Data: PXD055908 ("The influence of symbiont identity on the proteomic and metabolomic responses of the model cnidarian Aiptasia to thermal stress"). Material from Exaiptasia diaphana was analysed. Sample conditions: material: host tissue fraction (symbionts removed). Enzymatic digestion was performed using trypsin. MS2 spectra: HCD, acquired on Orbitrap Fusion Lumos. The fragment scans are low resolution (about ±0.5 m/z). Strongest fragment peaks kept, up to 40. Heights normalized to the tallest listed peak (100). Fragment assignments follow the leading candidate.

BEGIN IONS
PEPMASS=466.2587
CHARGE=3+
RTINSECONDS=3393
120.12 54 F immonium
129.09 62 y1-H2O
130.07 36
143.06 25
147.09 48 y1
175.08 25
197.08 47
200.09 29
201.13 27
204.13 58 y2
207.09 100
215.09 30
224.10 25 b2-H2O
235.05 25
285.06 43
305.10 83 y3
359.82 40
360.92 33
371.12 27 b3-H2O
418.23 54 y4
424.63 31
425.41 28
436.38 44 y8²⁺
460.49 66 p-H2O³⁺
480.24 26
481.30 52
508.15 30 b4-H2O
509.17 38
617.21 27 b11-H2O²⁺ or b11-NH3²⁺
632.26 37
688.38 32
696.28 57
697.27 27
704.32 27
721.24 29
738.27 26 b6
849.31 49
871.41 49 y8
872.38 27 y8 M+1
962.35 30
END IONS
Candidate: QLFHPDQLLTGK
Confidence in the match: favoured, 65%
Other contenders: QLFHPDQLITGK - outside chance, 35%